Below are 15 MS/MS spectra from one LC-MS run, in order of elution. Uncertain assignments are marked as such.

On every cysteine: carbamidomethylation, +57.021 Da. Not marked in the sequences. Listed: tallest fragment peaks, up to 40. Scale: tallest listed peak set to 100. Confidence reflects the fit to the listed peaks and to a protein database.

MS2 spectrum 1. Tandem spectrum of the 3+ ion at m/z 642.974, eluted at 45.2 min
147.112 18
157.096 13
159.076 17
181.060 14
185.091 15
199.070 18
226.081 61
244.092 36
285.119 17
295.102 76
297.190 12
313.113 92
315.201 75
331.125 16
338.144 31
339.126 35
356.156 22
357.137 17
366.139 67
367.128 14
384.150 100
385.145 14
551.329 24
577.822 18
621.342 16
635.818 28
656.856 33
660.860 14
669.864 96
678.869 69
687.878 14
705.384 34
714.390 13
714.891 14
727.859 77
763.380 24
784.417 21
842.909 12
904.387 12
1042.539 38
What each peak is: 147.112 -> y1 +K, 315.201 -> y3 +PA, 904.387 -> y8, 635.818 -> y11 2+ +PIR, 727.859 -> y13 2+ +PS, 763.380 -> y14 2+ +A, 244.092 -> b2 +EN, 331.125 -> b3 +S, 297.190 -> y3-H2O, 678.869 -> y13-H3PO4 2+, 714.390 -> y14-H3PO4 2+, 226.081 -> b2-H2O, 313.113 -> b3-H2O, 384.150 -> b4-H2O, 157.096 -> internal PS-CO, 159.076 -> internal SA, 185.091 -> internal PS, 551.329 -> internal PSPIR, 714.891 -> y14-H3PO4 2+ M+1
Interpretation: ENSAAPSPIRPHSTS(+79.97)PAK (tentative, 60%); ENSAAPSPIRPHS(+79.97)TSPAK (speculative, 20%); ENSAAPSPIRPHST(+79.97)SPAK (speculative, 10%)
The doubt is over which residue is modified.

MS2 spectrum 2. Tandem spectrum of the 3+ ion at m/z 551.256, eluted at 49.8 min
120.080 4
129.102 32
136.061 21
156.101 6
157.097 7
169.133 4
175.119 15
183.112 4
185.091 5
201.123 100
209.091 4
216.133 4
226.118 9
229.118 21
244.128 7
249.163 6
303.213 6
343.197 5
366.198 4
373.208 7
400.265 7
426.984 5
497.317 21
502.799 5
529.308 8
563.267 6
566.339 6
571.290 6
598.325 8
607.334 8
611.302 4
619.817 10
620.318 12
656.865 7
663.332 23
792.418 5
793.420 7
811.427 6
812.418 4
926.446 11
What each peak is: 175.119 -> y1 +R, 303.213 -> y2 +K, 400.265 -> y3 +P, 497.317 -> y4 +P, 249.163 -> y4 2+, 229.118 -> b2 +DI, 566.339 -> y5-H3PO4, 811.427 -> y7-H3PO4, 926.446 -> y8-H3PO4, 571.290 -> y10-H3PO4 2+, 619.817 -> y11-H3PO4 2+, 663.332 -> y12-H3PO4 2+, 611.302 -> b6-NH3, 201.123 -> a2, 157.097 -> internal SP-CO, 185.091 -> internal SP, 216.133 -> internal SK, 244.128 -> internal KD, 620.318 -> y11-H3PO4 2+ M+1
Interpretation: DISPSKDNMS(+79.97)PPKR (firm, 99%)
Matched intensity: 63%

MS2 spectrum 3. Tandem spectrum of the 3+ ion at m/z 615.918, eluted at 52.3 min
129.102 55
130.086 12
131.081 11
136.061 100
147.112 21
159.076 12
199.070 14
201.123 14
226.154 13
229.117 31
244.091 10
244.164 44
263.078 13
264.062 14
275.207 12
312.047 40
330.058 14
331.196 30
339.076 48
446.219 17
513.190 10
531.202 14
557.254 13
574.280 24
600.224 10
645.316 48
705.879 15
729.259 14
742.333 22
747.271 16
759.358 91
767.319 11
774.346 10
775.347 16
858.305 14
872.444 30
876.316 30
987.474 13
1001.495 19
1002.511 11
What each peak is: 147.112 -> y1 +K, 244.164 -> y2 +P, 331.196 -> y3 +S, 446.219 -> y4 +D, 574.280 -> y5 +Q, 645.316 -> y6 +A, 759.358 -> y7 +N, 872.444 -> y8 +L, 159.076 -> b2 +SA, 129.102 -> y1-H2O, 130.086 -> y1-NH3, 226.154 -> y2-H2O, 557.254 -> y5-NH3, 742.333 -> y7-NH3, 531.202 -> b6-H3PO4, 747.271 -> b8-H3PO4, 876.316 -> b9-H3PO4, 131.081 -> a2, 244.091 -> internal QD
Interpretation: SASS(+79.97)DTSEELNAQDSPK (speculative, 35%); SAS(+79.97)SDTSEELNAQDSPK (speculative, 30%); SASSDT(+79.97)SEELNAQDSPK (speculative, 15%); SASSDTS(+79.97)EELNAQDSPK (speculative, 10%)
The doubt is over which residue is modified.

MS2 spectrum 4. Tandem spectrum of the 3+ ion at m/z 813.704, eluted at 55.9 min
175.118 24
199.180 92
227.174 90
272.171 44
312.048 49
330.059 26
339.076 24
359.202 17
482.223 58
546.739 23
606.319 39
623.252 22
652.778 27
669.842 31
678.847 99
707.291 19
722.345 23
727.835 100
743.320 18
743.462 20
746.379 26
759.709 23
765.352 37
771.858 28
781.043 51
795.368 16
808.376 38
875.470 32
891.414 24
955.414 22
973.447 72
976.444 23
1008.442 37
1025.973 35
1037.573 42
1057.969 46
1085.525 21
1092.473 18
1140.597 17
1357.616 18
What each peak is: 175.118 -> y1 +R, 606.319 -> y6, 808.376 -> y8 +SD, 955.414 -> y9 +M(+15.99), 1092.473 -> y10 +H, 546.739 -> y10 2+, 652.778 -> y12 2+ +PD, 227.174 -> b2 +IL, 891.414 -> y9-CH4SO, 1008.442 -> y19-H3PO4 2+, 1057.969 -> y20-H3PO4 2+, 1037.573 -> b10-H3PO4, 199.180 -> a2, 781.043 -> parent-H3PO4 3+
Interpretation: ILVSSSRPQS(+79.97)PDHM(+15.99)SDASVSSR (speculative, 35%); ILVS(+79.97)SSRPQSPDHM(+15.99)SDASVSSR (speculative, 25%); ILVSS(+79.97)SRPQSPDHM(+15.99)SDASVSSR (speculative, 15%); ILVSSS(+79.97)RPQSPDHM(+15.99)SDASVSSR (speculative, 10%)
The doubt is over which residue is modified.

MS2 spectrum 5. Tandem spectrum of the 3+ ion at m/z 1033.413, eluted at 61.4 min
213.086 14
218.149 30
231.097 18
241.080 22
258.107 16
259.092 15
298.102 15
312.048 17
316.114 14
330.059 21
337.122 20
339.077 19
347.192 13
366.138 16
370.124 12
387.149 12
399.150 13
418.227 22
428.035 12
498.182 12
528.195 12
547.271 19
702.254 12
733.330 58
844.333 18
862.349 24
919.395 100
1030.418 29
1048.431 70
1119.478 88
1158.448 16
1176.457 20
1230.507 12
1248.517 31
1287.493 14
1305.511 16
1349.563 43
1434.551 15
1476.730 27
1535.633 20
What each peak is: 218.149 -> y2 +AK, 347.192 -> y3 +E, 418.227 -> y4 +A, 547.271 -> y5 +E, 733.330 -> y7 +GE, 919.395 -> y9 +GE, 1048.431 -> y10 +E, 1119.478 -> y11 +A, 1248.517 -> y12 +E, 1349.563 -> y13 +T, 1535.633 -> y15 +GE, 862.349 -> b8, 1176.457 -> b11 +GEQ, 1305.511 -> b12 +E, 1434.551 -> b13 +E, 1030.418 -> y10-H2O, 1230.507 -> y12-H2O, 844.333 -> b8-H2O, 1158.448 -> b11-H2O, 1287.493 -> b12-H2O, 213.086 -> internal ET-H2O, 231.097 -> internal ET, 241.080 -> internal EE-H2O, 258.107 -> internal EQ, 259.092 -> internal EE, 298.102 -> internal EGE-H2O, 316.114 -> internal EGE, 387.149 -> internal EQE
Interpretation: EGSSEKDEGEQEEEGETEAEGEGEEAEAK (firm, 99%)
Matched intensity: 80%

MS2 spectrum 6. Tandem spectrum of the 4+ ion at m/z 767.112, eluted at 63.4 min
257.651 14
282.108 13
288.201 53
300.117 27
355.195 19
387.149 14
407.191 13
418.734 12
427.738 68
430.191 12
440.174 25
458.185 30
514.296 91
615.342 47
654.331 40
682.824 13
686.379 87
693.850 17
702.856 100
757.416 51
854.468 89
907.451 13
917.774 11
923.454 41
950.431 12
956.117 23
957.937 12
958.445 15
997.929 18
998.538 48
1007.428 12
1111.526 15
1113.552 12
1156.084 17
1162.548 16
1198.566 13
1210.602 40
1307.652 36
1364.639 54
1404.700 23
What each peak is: 288.201 -> y2 +IR, 514.296 -> y4 +PE, 257.651 -> y4 2+, 615.342 -> y5 +T, 686.379 -> y6 +A, 757.416 -> y7 +A, 854.468 -> y8 +P, 427.738 -> y8 2+, 1113.552 -> y11 +DGS, 1210.602 -> y12 +P, 1307.652 -> y13 +P, 654.331 -> y13 2+, 1404.700 -> y14 +P, 702.856 -> y14 2+, 956.117 -> y28 3+, 418.734 -> y8-H2O 2+, 693.850 -> y14-H2O 2+, 1156.084 -> y23-H3PO4 2+, 282.108 -> internal PSD-H2O, 300.117 -> internal PSD, 355.195 -> internal PEK, 387.149 -> internal PSDS, 407.191 -> internal PPPD, 458.185 -> internal PSDSA
Interpretation: AQPSDSAPEKGNKS(+79.97)PSPPPDGSPAATPEIR (tentative, 55%); AQPSDSAPEKGNKSPS(+79.97)PPPDGSPAATPEIR (speculative, 30%); another sequence or form (speculative, 15%)
The doubt is over which residue is modified.

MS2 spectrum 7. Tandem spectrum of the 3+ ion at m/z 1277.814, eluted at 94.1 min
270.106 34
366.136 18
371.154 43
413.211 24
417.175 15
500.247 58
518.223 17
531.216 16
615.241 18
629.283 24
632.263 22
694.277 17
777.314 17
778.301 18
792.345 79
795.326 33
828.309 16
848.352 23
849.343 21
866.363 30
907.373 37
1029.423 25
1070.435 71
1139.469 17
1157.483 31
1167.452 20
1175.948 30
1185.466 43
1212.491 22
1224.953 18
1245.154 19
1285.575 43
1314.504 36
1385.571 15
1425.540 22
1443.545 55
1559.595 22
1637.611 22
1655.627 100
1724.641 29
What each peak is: 413.211 -> y3 +HEK, 500.247 -> y4 +S, 629.283 -> y5 +E, 792.345 -> y6 +Y, 907.373 -> y7 +D, 1070.435 -> y8 +Y, 1185.466 -> y9 +D, 1314.504 -> y10 +E, 1443.545 -> y11 +E, 1655.627 -> y13 +PD, 828.309 -> y13 2+, 371.154 -> b4, 518.223 -> b5 +F, 632.263 -> b6 +N, 795.326 -> b7 +Y, 866.363 -> b8 +A, 1029.423 -> b9 +Y, 1157.483 -> b10 +Q, 1285.575 -> b11 +K, 1167.452 -> y9-H2O, 1425.540 -> y11-H2O, 1637.611 -> y13-H2O, 1724.641 -> y14-H3PO4, 615.241 -> b6-NH3, 777.314 -> b7-H2O, 778.301 -> b7-NH3, 848.352 -> b8-H2O, 849.343 -> b8-NH3, 1139.469 -> b10-H2O, 1245.154 -> parent-H3PO4 3+, 270.106 -> internal PGD, 417.175 -> internal PGDF, 531.216 -> internal PGDFN, 694.277 -> internal PGDFNY
Interpretation: TPGDFNYAYQKPES(+79.97)TTES(+79.97)PDEEDYDYESHEK (tentative, 55%); TPGDFNYAYQKPEST(+79.97)TES(+79.97)PDEEDYDYESHEK (speculative, 25%); TPGDFNYAYQKPESTT(+79.97)ES(+79.97)PDEEDYDYESHEK (speculative, 15%)
The doubt is over which residue is modified.

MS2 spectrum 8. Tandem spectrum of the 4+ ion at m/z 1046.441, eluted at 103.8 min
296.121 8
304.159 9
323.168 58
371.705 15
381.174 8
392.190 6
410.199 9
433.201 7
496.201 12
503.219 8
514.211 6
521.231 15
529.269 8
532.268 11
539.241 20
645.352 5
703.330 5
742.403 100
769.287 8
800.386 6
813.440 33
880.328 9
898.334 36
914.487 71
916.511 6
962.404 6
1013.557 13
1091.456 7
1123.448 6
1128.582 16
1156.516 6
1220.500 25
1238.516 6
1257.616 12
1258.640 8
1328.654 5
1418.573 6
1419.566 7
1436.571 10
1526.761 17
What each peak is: 304.159 -> y2 +ER, 433.201 -> y3 +E, 532.268 -> y4 +V, 645.352 -> y5 +L, 742.403 -> y6 +P, 371.705 -> y6 2+, 813.440 -> y7 +A, 914.487 -> y8 +T, 1013.557 -> y9 +V, 1128.582 -> y10 +D, 1257.616 -> y11 +E, 1328.654 -> y12 +A, 1526.761 -> y14 +PT, 539.241 -> b5, 1091.456 -> b11, 1436.571 -> b14 +SEE, 296.121 -> b3-H2O, 521.231 -> b5-H2O, 323.168 -> internal PPQ, 381.174 -> internal PPAD, 410.199 -> internal SPPQ, 496.201 -> internal PPADD, 514.211 -> internal PTAED
Interpretation: ESPPQPPADDGSEEPGS(+79.97)ETSDAKST(+79.97)PTAEDVTAPLVEER (speculative, 15%); ESPPQPPADDGSEEPGSETS(+79.97)DAKST(+79.97)PTAEDVTAPLVEER (speculative, 15%); ESPPQPPADDGSEEPGSETSDAKS(+79.97)T(+79.97)PTAEDVTAPLVEER (speculative, 10%); ESPPQPPADDGSEEPGS(+79.97)ETSDAKS(+79.97)TPTAEDVTAPLVEER (speculative, 10%); another sequence or form (tentative, 50%)
The doubt is over which residue is modified.

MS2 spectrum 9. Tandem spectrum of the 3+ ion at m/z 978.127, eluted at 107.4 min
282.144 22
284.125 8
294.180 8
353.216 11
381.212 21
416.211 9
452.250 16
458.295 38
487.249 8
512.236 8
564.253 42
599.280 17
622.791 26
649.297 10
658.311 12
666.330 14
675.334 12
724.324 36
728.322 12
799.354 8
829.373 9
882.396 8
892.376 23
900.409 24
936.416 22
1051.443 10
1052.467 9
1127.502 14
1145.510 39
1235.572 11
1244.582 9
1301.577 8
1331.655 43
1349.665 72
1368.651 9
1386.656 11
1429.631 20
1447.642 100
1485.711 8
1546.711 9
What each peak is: 458.295 -> y4, 799.354 -> y7 +SSS(+79.97), 936.416 -> y8 +H, 1051.443 -> y9 +D, 1235.572 -> y11 +AL, 1447.642 -> y13 +PD, 724.324 -> y13 2+, 1546.711 -> y14 +V, 282.144 -> b3 +SPP, 381.212 -> b4 +V, 452.250 -> b5 +A, 599.280 -> b6 +M(+15.99), 728.322 -> b7 +E, 829.373 -> b8 +T, 900.409 -> b9 +A, 1145.510 -> b12 +STG, 1244.582 -> b13 +V, 1386.656 -> b15 +AA, 1485.711 -> b16 +V, 1349.665 -> y13-H3PO4, 1429.631 -> y13-H2O, 675.334 -> y13-H3PO4 2+, 882.396 -> b9-H2O, 1127.502 -> b12-H2O, 1368.651 -> b15-H2O, 353.216 -> a4, 284.125 -> internal PDA, 294.180 -> internal PPV, 512.236 -> internal PDALD
Interpretation: SPPVAM(+15.99)ETASTGVAAVPDALDHSSS(+79.97)PTLK (fair, 65%); SPPVAM(+15.99)ETASTGVAAVPDALDHS(+79.97)SSPTLK (speculative, 20%); SPPVAM(+15.99)ETASTGVAAVPDALDHSS(+79.97)SPTLK (speculative, 10%)
The doubt is over which residue is modified.

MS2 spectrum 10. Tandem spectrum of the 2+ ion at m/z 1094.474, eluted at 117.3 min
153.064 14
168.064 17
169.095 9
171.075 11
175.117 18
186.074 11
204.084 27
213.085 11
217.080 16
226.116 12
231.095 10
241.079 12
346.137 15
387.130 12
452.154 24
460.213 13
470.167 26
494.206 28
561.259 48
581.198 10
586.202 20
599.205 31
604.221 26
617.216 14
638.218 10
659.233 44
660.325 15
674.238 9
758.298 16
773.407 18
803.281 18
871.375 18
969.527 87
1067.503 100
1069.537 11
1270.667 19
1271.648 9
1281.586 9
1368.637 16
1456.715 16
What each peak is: 175.117 -> y1 +R, 659.233 -> y5, 758.298 -> y6 +V, 871.375 -> y7 +L, 1067.503 -> y9 +PV, 1281.586 -> y11 +DV, 1368.637 -> y12 +S, 460.213 -> y4-H3PO4, 561.259 -> y5-H3PO4, 660.325 -> y6-H3PO4, 773.407 -> y7-H3PO4, 969.527 -> y9-H3PO4, 1270.667 -> y12-H3PO4, 1456.715 -> y14-H3PO4, 387.130 -> b4-NH3, 617.216 -> b6-NH3, 674.238 -> b7-NH3, 803.281 -> b8-NH3, 213.085 -> internal TE-H2O, 217.080 -> internal ES, 231.095 -> internal TE
Interpretation: QMGSTEGESDVPVLVTSES(+79.97)R (fair, 70%); QMGSTEGESDVPVLVTS(+79.97)ESR (speculative, 20%)
The doubt is over which residue is modified.

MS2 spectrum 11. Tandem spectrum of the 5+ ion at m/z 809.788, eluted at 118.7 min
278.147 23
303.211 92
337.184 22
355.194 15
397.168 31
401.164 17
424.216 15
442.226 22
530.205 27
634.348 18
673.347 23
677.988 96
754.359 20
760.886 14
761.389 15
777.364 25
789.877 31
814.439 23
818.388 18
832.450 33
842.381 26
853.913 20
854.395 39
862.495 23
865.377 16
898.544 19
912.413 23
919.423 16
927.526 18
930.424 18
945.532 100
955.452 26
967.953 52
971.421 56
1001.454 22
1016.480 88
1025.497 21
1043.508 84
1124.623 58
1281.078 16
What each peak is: 303.211 -> y2 +KR, 818.388 -> y7, 955.452 -> y8 +H, 754.359 -> y13 2+, 789.877 -> y14 2+ +A, 853.913 -> y15 2+ +Q, 919.423 -> y16 2+ +M, 967.953 -> y17 2+ +P, 1016.480 -> y18 2+ +P, 677.988 -> y18 3+, 1281.078 -> y23 2+, 1001.454 -> y28 3+, 930.424 -> b8, 1043.508 -> b9 +I, 278.147 -> b3-H3PO4, 634.348 -> b6-H3PO4, 832.450 -> b8-H3PO4, 912.413 -> b8-H2O, 945.532 -> b9-H3PO4, 1025.497 -> b9-H2O, 355.194 -> internal PGVT, 401.164 -> internal PTSD, 442.226 -> internal PGVTS, 530.205 -> internal PTSDE
Interpretation: T(+79.97)PPKDLPTIPGVTSPTSDEPPMQASQSHLHSSPEDKR (good, 90%)
Matched intensity: 68%

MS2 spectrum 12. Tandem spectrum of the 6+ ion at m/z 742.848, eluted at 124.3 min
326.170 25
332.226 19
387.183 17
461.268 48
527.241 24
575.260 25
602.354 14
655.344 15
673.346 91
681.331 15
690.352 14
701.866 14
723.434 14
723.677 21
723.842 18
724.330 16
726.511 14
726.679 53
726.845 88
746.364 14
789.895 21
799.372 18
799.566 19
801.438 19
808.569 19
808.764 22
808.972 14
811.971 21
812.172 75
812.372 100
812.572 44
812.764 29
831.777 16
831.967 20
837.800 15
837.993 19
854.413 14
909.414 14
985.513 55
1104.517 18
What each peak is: 332.226 -> y3 +GKK, 461.268 -> y4 +E, 673.346 -> y6 +PD, 801.438 -> y7 +K, 789.895 -> y14 2+, 854.413 -> y15 2+ +E, 723.434 -> b7, 701.866 -> b13 2+, 681.331 -> y12-NH3 2+, 726.511 -> parent-H3PO4 6+, 326.170 -> internal PDL, 387.183 -> internal KEE, 527.241 -> internal PDEGK, 690.352 -> internal PDLVHQ, 726.679 -> parent-H3PO4 6+ M+1, 726.845 -> parent-H3PO4 6+ M+2
Interpretation: VAKPDLVHQEAVDKEESYES(+79.97)SGEHESLTM(+15.99)ESLKPDEGKK (speculative, 15%); VAKPDLVHQEAVDKEES(+79.97)YESSGEHESLTM(+15.99)ESLKPDEGKK (speculative, 15%); VAKPDLVHQEAVDKEESYESS(+79.97)GEHESLTM(+15.99)ESLKPDEGKK (speculative, 10%); VAKPDLVHQEAVDKEESYESSGEHESLTM(+15.99)ES(+79.97)LKPDEGKK (speculative, 5%); another sequence or form (tentative, 55%)
The doubt is over which residue is modified.

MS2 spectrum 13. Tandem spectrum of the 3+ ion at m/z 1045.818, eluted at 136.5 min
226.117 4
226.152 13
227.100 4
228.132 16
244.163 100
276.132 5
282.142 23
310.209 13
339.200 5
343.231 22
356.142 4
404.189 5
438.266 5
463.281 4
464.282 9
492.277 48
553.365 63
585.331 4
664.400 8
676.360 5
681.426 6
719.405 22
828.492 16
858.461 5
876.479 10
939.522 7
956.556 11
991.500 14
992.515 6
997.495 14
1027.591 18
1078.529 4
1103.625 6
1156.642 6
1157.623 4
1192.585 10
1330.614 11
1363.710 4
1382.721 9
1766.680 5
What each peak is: 244.163 -> y2 +PK, 343.231 -> y3 +V, 553.365 -> y5 +PI, 681.426 -> y6 +Q, 828.492 -> y7 +F, 956.556 -> y8 +Q, 1027.591 -> y9 +A, 1156.642 -> y10 +E, 1382.721 -> y12 +PE, 228.132 -> b2 +VQ, 719.405 -> b7, 1103.625 -> b11, 226.152 -> y2-H2O, 664.400 -> y6-NH3, 939.522 -> y8-NH3, 226.117 -> internal QP, 227.100 -> internal PE, 276.132 -> internal QF, 282.142 -> internal PPS, 310.209 -> internal PIV, 339.200 -> internal QPI, 356.142 -> internal PEE, 404.189 -> internal QFQ, 438.266 -> internal QPIV, 492.277 -> internal PPSPL
Interpretation: VQPPSPLPSSIDSNS(+79.97)S(+79.97)PEEAQFQPIVPK (speculative, 20%); VQPPSPLPS(+79.97)SIDSNSS(+79.97)PEEAQFQPIVPK (speculative, 15%); VQPPSPLPSS(+79.97)IDSNSS(+79.97)PEEAQFQPIVPK (speculative, 15%); VQPPSPLPSSIDS(+79.97)NSS(+79.97)PEEAQFQPIVPK (speculative, 15%); another sequence or form (speculative, 35%)
The doubt is over which residue is modified.

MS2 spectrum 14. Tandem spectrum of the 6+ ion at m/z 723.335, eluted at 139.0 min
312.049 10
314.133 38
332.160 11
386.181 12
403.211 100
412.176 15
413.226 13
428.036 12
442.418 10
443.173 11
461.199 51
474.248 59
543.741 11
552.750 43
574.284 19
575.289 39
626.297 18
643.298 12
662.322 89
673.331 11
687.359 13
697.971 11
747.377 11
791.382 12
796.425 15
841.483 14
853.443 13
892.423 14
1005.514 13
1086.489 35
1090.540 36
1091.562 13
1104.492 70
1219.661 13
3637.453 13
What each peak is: 403.211 -> y3 +PMR, 474.248 -> y4 +A, 575.289 -> y5 +T, 662.322 -> y6 +S, 791.382 -> y7 +E, 892.423 -> y8 +T, 1104.492 -> y10 +PD, 552.750 -> y10 2+, 332.160 -> b3 +SPF, 461.199 -> b4 +E, 574.284 -> b5 +I, 687.359 -> b6 +I, 386.181 -> y3-NH3, 1086.489 -> y10-H2O, 543.741 -> y10-H2O 2+, 853.443 -> b8-H3PO4, 314.133 -> internal ESP, 443.173 -> internal PDTE
Interpretation: SPFEIIS(+79.97)PPAS(+79.97)PPEMTGQRVPSAPGQESPVPDTESTAPMR (speculative, 30%); SPFEIIS(+79.97)PPASPPEMTGQRVPSAPGQES(+79.97)PVPDTESTAPMR (speculative, 20%); SPFEIISPPAS(+79.97)PPEMTGQRVPSAPGQES(+79.97)PVPDTESTAPMR (speculative, 20%); SPFEIIS(+79.97)PPASPPEMTGQRVPS(+79.97)APGQESPVPDTESTAPMR (speculative, 5%); another sequence or form (speculative, 25%)
The doubt is over which residue is modified.

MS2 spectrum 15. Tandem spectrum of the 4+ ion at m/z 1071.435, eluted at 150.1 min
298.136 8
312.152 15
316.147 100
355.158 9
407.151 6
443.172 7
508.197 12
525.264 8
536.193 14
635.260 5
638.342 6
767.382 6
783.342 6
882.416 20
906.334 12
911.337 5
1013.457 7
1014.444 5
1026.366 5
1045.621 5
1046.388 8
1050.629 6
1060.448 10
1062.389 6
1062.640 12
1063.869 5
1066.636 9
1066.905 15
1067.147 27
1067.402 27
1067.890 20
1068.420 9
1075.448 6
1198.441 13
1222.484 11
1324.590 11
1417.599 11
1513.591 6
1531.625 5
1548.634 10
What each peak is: 316.147 -> y3 +PEA, 1513.591 -> y13, 536.193 -> b5, 1060.448 -> b10, 1417.599 -> b13 +LED, 1548.634 -> b14 +M, 298.136 -> y3-H2O, 1531.625 -> b14-NH3, 508.197 -> a5, 312.152 -> internal PVD, 355.158 -> internal PQE, 407.151 -> internal YQD, 443.172 -> internal PSEE, 525.264 -> internal PQEGI, 635.260 -> internal PSSEAY, 638.342 -> internal PQEGIL
Interpretation: GEEGYPQEGILEDMPVDPSSEAYEM(+15.99)PSEEGYQDYEPEA (tentative, 55%); another sequence or form (tentative, 45%)

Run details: The study's record names Macaca mulatta and Rattus norvegicus. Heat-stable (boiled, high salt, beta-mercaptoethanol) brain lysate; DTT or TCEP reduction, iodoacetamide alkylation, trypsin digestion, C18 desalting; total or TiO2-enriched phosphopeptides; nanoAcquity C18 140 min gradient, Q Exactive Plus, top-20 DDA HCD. Peptides were produced with trypsin as the protease.